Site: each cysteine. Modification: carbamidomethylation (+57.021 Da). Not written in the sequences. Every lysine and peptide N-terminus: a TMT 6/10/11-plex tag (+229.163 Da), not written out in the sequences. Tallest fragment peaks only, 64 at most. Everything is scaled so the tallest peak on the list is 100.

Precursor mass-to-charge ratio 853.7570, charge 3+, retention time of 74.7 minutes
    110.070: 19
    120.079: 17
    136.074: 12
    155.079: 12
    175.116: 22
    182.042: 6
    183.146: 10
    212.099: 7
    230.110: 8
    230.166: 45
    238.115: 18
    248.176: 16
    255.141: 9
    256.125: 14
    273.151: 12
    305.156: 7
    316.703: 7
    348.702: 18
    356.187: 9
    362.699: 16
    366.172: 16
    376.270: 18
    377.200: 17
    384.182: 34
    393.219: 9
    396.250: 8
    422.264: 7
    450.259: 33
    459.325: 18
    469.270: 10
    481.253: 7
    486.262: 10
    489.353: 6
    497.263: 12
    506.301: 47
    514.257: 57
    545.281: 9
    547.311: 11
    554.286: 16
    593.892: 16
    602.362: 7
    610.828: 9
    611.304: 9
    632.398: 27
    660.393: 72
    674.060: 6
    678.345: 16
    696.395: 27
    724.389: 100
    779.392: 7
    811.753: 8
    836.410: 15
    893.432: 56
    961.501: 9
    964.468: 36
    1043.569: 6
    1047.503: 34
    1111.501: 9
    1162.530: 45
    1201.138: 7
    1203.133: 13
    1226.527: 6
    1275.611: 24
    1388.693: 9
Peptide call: M(+15.99)HPLPGTQLLDM(+15.99)AGGTGDIAFR
How sure: firm
Modified residues: oxidation on M1 and oxidation on M12
Chemical formula: C108[13C]4H180N29[15N]O34S2
Theoretical neutral mass: 2558.2824 Da
From protein: 2-methoxy-6-polyprenyl-1,4-benzoquinol methylase, mitochondrial (Coq5, Q9CXI0)
Residues: 102-123
Precursor neutral mass: 2558.249 Da
Annotated peaks: 175.12 (y1+) | 393.22 (y3+) | 506.30 (y4+) | 678.35 (y6+) | 779.39 (y7+) | 836.41 (y8+) | 893.43 (y9+) | 964.47 (y10+) | 1111.50 (y11+) | 1226.53 (y12+) | 377.20 (b1+) | 514.26 (b2+) | 611.30 (b3+) | 724.39 (b4+) | 362.70 (b4++) | 554.29 (b8++) | 610.83 (b9++) | 305.16 (y2-NH3+) | 1047.50 (y11-CH4SO+) | 1162.53 (y12-CH4SO+) | 1275.61 (y13-CH4SO+) | 1388.69 (y14-CH4SO+) | 450.26 (b2-CH4SO+) | 547.31 (b3-CH4SO+) | 660.39 (b4-CH4SO+) | 961.50 (b7-H2O+) | 481.25 (b7-H2O++) | 1043.57 (b8-CH4SO+) | 545.28 (b8-H2O++) | 486.26 (a2+) | 696.40 (a4+) | 155.08 (int PG) | 212.10 (int TQ-H2O) | 230.11 (int TQ) | 238.12 (int PGT-H2O) | 256.13 (int PGT) | 384.18 (int PGTQ) | 497.26 (int PGTQL) | 110.07 (imm H) | 120.08 (imm F) | 230.17 (intact tag)

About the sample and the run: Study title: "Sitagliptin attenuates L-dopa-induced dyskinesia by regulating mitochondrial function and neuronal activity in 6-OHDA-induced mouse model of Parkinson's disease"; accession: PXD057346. The sample was prepared from Mus musculus. Sample details: run type: fraction series; material: striatum; mixed conditions: vehicle + L-dopa and sitagliptin + L-dopa; fraction: fraction 01. Protein cleavage by trypsin. MS/MS on Orbitrap Exploris 240, fragmentation by HCD.